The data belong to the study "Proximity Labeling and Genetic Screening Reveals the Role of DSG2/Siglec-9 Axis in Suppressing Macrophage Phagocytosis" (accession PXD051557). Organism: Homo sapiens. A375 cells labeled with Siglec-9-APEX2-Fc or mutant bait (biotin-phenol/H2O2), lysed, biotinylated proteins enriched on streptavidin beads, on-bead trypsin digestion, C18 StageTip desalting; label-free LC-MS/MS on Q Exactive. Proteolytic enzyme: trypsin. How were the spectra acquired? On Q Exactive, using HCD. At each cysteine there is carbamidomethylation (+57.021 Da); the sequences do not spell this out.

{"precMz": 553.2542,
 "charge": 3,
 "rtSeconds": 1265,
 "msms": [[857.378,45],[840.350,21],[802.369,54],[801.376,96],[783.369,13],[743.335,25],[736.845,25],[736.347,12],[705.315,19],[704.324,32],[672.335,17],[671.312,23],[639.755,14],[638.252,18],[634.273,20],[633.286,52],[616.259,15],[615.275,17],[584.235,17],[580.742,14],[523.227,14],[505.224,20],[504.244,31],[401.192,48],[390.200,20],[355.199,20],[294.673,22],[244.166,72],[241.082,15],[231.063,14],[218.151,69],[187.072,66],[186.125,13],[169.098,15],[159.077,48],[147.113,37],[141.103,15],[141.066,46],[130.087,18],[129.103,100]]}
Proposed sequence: ADAGKEGNNPAENGDAK
P(correct): 0.99
Modified residues: none
Matched intensity: 66%
Bonds covered: 9 of 16
From protein: Non-histone chromosomal protein HMG-17 (HMGN2, P05204)
Protein's organism: Homo sapiens
Order taken from the database: A1-D2, A3-N8, G14-D15
Peak identities: y(1)-H2O at 129.103; y(1)-NH3 at 130.087; PA-CO internal at 141.103; y(1) at 147.113; a(2) at 159.077; PA internal at 169.098; GK internal at 186.125; b(2) at 187.072; y(2) at 218.151; y(4) at 390.200; y(8)^2 at 401.192; y(5) at 504.244; PAENGD internal at 584.235; y(6)-H2O at 615.275; y(6)-NH3 at 616.259; y(6) at 633.286; y(7) at 704.324; y(15)^2 at 736.347; b(8) at 743.335; y(8)-H2O at 783.369; y(8) at 801.376; b(9)-NH3 at 840.350; b(9) at 857.378